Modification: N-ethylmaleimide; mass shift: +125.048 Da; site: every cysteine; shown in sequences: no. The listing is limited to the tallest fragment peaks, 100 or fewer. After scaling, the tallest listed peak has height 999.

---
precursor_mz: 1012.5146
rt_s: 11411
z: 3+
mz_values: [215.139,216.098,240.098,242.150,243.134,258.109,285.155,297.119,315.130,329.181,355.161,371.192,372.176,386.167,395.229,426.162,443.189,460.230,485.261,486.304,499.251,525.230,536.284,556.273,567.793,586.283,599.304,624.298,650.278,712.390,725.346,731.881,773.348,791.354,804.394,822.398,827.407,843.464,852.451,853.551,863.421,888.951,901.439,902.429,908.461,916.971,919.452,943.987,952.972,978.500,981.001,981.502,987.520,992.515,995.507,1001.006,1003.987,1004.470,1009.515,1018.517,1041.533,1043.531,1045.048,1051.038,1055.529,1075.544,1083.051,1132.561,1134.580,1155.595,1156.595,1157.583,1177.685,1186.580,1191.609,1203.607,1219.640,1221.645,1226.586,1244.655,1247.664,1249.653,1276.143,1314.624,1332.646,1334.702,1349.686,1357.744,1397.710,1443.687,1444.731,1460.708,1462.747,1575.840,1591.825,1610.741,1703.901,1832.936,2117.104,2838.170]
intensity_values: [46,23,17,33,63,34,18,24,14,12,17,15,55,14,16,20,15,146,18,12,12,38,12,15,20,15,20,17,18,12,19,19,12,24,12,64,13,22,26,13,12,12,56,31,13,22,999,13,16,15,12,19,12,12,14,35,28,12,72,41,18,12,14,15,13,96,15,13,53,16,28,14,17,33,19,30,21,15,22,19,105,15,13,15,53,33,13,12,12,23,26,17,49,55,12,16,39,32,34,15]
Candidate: IEEINLDVHAISQLQEQGVPPTNDTFK
Estimated confidence: 0.99
PTMs: none; Theoretical neutral mass: 3034.5247 Da; Error: -0.9 ppm; Intensity explained: 80%; Backbone bonds with an ion: 21 of 26; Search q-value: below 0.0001; Order taken from the database: I1-E2, H9-A10, N23-D24, T25-K27
Explained peaks: 395.229: y3; 624.298: y5; 725.346: y6; 822.398: y7; 919.452: y8; 460.230: y8++; 1018.517: y9; 1075.544: y10; 1203.607: y11; 1332.646: y12; 1460.708: y13; 1055.529: y19++; 1276.143: y23++; 243.134: b2; 372.176: b3; 485.261: b4; 599.304: b5; 712.390: b6; 827.407: b7; 1134.580: b10; 567.793: b10++; 1247.664: b11; 1334.702: b12; 1462.747: b13; 731.881: b13++; 1575.840: b14; 1703.901: b15; 852.451: b15++; 1832.936: b16; 916.971: b16++; 981.001: b17++; 1009.515: b18++; 2117.104: b19; 804.394: y7-H2O; 901.439: y8-H2O; 902.429: y8-NH3; 1186.580: y11-NH3; 1314.624: y12-H2O; 1443.687: y13-NH3; 1444.731: b13-H2O; 1001.006: b18-NH3++; 215.139: a2; 216.098: int(SQ); 240.098: int(QE-H2O); 242.150: int(QL); 258.109: int(QE); 285.155: int(QGV); 297.119: int(EQG-H2O); 315.130: int(EQG); 329.181: int(ISQ); 371.192: int(LQE); 386.167: int(QEQ); 443.189: int(QEQG); 499.251: int(QLQE); 525.230: int(PPTND); 981.502: b17++ M+1

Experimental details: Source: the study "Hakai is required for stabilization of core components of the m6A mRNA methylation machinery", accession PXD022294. The sample under study is from Drosophila melanogaster. Experimental condition: strain: S2R+; material: cells; genotype: control knockdown (lacZ dsRNA). Proteolysis: trypsin. The instrument was Q Exactive Plus, and the fragmentation method was HCD.